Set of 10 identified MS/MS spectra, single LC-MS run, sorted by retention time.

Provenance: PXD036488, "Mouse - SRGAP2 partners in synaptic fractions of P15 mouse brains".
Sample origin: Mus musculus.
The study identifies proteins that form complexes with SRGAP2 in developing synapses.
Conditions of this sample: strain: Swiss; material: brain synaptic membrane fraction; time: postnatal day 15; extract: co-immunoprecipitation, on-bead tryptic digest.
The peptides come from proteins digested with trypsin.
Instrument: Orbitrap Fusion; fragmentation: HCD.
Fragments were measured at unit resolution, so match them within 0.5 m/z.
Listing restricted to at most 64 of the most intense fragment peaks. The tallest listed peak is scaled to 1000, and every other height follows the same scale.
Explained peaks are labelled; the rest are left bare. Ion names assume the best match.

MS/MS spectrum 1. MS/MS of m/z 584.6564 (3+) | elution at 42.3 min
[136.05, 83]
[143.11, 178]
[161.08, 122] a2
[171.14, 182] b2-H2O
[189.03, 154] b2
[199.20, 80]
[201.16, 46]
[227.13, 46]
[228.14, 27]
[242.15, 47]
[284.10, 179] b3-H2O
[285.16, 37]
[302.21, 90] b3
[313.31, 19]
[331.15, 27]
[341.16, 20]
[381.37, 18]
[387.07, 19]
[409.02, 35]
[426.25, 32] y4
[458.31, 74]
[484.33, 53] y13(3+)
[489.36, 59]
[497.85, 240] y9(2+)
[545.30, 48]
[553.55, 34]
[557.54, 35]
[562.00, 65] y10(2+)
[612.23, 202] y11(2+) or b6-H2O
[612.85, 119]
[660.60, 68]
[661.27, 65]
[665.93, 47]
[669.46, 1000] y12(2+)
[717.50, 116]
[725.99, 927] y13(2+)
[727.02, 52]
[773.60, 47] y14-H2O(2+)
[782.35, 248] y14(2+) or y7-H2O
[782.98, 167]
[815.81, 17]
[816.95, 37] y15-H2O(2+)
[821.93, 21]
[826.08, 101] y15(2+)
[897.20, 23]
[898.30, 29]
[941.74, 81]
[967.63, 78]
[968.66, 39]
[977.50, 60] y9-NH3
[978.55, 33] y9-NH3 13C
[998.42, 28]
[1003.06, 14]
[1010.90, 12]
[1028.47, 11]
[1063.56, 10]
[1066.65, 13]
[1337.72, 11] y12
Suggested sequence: TSLLNTQPPRAFPGPR [0.99]
Error: -0.3 ppm
Source protein: CLIP-associating protein 1 (Clasp1, Q80TV8)
Residues: 1242-1257

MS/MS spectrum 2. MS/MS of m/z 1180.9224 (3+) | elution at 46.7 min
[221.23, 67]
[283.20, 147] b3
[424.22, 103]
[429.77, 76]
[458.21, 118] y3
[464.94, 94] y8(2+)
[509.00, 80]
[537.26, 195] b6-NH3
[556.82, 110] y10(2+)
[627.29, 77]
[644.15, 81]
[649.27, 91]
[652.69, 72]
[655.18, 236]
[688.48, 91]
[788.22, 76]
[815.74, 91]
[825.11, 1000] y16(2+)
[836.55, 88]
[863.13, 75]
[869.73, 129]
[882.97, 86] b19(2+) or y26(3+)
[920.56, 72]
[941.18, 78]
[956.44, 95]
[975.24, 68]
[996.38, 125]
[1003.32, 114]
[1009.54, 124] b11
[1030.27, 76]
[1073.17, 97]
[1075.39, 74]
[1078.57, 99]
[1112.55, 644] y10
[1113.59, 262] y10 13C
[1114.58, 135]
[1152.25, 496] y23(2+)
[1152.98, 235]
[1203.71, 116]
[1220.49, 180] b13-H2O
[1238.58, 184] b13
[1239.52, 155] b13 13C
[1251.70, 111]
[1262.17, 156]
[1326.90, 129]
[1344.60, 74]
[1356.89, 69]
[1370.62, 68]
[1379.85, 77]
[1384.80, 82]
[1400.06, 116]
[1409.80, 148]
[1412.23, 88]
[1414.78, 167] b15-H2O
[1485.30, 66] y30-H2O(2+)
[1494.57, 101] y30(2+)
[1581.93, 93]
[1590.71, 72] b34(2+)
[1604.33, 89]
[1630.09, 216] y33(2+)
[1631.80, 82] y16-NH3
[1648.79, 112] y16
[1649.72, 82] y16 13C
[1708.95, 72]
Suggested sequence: GPQPSSGINGNTQPPSTSGQPPASAIPSPSASKPWR [0.90]
Error: +1.7 ppm
Source protein: Neuron navigator 3 (Nav3, Q80TN7)
Residues: 298-333

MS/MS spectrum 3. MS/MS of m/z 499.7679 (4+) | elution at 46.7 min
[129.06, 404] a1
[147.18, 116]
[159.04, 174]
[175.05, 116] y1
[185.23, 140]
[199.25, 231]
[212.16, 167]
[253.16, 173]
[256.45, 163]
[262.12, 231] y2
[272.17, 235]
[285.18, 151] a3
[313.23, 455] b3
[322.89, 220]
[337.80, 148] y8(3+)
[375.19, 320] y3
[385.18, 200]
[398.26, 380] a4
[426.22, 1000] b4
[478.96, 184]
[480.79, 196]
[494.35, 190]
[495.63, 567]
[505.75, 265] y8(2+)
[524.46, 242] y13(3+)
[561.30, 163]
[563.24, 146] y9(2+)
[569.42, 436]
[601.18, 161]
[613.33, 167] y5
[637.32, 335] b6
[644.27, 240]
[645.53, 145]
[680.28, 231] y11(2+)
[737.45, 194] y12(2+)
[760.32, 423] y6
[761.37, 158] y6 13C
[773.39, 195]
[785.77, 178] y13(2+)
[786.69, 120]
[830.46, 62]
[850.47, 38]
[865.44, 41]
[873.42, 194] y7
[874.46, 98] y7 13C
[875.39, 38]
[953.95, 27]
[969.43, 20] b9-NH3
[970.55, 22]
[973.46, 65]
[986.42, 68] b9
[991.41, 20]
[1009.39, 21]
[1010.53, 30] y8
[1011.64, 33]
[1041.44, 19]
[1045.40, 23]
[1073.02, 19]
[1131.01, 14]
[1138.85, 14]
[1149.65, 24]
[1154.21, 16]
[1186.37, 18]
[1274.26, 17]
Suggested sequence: RGVIPNSFDHIFTHISR [0.99]
Error: -0.7 ppm
Source protein: Kinesin-like protein KIF3B (Kif3b, Q61771)
Residues: 116-132

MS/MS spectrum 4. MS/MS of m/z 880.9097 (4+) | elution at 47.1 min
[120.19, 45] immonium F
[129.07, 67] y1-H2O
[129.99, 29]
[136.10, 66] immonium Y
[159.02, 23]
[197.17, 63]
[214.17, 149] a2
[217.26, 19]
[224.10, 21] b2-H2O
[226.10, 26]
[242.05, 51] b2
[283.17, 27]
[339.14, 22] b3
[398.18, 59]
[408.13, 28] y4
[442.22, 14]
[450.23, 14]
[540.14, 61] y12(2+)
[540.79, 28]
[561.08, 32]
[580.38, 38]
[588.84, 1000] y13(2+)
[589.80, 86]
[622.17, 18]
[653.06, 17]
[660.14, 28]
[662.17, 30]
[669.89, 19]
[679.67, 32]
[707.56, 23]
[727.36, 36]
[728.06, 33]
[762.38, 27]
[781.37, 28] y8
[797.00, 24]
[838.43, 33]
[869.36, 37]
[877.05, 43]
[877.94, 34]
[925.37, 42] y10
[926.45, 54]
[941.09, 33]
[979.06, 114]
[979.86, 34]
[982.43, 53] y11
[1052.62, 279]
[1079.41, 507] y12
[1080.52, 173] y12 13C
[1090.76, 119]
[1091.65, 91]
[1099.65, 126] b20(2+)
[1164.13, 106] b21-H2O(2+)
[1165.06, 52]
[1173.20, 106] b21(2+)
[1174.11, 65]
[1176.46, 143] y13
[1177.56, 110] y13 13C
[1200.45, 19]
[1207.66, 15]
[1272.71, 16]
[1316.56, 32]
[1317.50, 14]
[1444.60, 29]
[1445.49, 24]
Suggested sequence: QLPQGDYVKKPGDGDSFYSDFPPGGSTNSASSSK [0.90]
Error: +0.9 ppm
Source protein: Disintegrin and metalloproteinase domain-containing protein 22 (Adam22, Q9R1V6)
Residues: 766-799

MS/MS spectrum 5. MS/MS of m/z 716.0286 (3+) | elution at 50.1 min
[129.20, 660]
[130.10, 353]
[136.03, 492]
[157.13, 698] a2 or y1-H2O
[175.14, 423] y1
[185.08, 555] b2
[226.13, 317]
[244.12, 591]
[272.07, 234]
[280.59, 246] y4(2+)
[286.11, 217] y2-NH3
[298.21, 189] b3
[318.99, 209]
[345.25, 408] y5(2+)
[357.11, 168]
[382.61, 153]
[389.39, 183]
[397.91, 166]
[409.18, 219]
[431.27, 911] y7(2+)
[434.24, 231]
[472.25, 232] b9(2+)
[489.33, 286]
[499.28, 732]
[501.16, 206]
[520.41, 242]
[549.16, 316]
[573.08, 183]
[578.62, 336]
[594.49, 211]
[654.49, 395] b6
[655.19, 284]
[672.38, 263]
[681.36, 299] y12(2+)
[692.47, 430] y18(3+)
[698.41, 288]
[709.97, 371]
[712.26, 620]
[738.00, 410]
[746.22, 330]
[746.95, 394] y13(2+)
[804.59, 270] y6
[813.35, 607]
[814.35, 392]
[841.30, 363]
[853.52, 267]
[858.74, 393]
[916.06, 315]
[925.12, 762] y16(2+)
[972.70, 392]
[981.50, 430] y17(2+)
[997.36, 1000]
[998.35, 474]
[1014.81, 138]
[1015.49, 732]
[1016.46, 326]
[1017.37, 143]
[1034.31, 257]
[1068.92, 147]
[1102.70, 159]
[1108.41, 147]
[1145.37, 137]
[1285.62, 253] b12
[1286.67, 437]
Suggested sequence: ALLDQLMGTARDGDETRQR [0.99]
Error: +2.0 ppm
Source protein: Putative RNA-binding protein Luc7-like 1 (Luc7l, Q9CYI4)
Residues: 9-27

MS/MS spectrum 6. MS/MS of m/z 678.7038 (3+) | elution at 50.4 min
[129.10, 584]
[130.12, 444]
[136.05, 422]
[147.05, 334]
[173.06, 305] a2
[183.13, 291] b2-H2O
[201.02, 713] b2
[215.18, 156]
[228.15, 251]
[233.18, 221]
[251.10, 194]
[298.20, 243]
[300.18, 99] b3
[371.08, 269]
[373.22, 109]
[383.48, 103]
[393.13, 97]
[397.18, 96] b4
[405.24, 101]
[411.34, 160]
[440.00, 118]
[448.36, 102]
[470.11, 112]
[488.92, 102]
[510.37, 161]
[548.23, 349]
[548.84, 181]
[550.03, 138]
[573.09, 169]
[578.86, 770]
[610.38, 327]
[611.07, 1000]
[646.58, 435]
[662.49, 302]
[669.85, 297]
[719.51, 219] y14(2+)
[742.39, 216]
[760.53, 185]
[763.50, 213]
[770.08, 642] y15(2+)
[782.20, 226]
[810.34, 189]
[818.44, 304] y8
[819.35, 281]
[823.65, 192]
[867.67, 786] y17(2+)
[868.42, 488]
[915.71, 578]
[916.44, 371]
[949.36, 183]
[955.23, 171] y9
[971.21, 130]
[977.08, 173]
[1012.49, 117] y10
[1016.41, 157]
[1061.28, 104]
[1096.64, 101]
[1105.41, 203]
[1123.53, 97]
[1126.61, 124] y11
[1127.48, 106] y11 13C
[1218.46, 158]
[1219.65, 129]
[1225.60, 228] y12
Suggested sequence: AEVPVTIVVNGHSEGSALVR [0.99]
Error: -0.5 ppm
Source protein: E3 ubiquitin-protein ligase ZNF598 (Znf598, Q80YR4)
Residues: 623-642

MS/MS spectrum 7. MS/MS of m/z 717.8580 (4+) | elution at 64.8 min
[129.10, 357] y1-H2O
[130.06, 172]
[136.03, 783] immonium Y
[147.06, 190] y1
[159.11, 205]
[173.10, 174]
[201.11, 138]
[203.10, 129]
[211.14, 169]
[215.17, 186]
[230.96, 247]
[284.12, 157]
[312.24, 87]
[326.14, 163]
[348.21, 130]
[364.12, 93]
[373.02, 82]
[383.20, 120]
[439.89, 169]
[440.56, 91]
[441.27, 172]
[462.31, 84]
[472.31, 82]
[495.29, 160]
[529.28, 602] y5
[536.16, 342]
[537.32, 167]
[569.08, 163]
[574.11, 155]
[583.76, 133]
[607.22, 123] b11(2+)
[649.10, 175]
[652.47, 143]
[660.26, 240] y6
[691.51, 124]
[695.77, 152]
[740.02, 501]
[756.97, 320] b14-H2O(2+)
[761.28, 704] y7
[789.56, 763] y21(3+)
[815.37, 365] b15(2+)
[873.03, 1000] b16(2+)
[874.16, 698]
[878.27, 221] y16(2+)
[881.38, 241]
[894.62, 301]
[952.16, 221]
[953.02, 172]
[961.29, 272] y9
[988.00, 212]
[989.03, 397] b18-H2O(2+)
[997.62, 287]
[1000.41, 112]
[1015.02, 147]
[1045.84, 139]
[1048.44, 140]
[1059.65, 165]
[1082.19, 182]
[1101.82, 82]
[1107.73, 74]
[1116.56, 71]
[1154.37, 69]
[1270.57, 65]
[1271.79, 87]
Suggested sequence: KASQSQLFHSVTDTVDYSLTMPGEVK [0.90]
Error: +0.6 ppm
Source protein: Brefeldin A-inhibited guanine nucleotide-exchange protein 3 (Arfgef3, Q3UGY8)
Residues: 1141-1166

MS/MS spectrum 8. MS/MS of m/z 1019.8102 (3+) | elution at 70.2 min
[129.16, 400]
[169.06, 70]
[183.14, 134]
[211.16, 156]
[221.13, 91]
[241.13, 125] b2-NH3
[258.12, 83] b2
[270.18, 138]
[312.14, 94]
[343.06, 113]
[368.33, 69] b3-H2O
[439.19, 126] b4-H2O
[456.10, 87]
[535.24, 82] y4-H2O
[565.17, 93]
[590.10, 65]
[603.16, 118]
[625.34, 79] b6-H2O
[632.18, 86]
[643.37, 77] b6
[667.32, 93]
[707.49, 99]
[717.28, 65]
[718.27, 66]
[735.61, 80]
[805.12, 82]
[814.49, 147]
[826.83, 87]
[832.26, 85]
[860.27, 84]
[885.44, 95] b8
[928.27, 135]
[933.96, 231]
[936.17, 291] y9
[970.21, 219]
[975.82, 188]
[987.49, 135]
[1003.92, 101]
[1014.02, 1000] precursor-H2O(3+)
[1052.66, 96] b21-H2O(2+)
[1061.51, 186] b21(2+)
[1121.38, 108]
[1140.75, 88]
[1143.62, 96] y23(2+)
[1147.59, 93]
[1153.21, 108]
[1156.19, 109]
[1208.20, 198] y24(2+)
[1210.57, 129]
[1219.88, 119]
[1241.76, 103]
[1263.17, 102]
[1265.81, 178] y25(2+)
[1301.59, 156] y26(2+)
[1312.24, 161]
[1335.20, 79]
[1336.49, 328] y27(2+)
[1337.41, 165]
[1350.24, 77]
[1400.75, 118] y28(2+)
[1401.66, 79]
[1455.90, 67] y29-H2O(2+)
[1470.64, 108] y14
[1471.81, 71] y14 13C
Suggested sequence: EQKAADELEAFLGGGAPGSRHPGGGDYEEL [0.90]
Error: -0.8 ppm
Source protein: Rab-like protein 6 (Rabl6, Q5U3K5)
Residues: 696-725

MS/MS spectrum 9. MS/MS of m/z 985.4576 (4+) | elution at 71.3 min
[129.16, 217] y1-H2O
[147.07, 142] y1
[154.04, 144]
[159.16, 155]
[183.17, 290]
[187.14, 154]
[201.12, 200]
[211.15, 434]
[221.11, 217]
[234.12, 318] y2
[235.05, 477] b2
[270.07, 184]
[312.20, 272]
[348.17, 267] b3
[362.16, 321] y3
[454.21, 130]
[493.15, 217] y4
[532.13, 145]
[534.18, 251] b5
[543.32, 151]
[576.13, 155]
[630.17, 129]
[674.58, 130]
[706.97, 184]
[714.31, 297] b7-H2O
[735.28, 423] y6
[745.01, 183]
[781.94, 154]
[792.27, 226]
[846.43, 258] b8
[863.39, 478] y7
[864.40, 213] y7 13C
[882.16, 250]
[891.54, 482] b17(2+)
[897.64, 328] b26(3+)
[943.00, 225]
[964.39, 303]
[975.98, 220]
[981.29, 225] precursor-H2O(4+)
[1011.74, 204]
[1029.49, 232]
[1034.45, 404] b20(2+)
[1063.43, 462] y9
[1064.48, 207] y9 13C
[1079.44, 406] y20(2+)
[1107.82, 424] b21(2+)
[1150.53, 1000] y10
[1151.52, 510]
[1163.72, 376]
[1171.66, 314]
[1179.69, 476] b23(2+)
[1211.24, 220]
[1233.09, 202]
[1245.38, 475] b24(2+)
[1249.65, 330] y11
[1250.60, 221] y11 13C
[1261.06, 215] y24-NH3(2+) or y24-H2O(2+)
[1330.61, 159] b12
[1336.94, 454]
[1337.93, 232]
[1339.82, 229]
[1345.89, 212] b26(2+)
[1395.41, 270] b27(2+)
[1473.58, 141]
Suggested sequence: SM[+15.9949]IGEPTNFVHTAHVGSGDLFSGMNSVSSIQNQMQSK [0.99]
Error: -0.5 ppm
Source protein: CDC42 small effector protein 2 (Cdc42se2, Q8BGH7)
Residues: 27-63

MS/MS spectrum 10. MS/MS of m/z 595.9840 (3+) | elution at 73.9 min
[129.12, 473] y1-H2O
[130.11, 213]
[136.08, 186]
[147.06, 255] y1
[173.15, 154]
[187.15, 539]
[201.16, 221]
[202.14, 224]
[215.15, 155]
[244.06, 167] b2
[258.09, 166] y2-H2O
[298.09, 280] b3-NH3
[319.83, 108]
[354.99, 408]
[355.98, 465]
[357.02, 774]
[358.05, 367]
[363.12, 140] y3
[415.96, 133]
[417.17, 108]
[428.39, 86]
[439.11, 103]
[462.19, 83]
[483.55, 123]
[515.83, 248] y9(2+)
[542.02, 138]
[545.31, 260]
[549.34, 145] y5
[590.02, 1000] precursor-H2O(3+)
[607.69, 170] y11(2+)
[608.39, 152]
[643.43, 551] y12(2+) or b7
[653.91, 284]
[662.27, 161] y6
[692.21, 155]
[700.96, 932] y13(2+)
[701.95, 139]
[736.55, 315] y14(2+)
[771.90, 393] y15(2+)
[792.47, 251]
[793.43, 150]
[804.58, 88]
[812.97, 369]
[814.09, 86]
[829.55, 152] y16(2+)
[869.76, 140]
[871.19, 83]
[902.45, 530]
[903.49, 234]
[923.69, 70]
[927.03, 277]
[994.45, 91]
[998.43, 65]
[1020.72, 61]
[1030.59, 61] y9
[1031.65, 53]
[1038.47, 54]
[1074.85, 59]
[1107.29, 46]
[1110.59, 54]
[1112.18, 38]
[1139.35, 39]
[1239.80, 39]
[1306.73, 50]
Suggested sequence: QDAADAALRVLIGESEK [0.99]
Error: +1.9 ppm
Source protein: Double-stranded RNA-specific adenosine deaminase (Adar, Q99MU3)
Residues: 731-747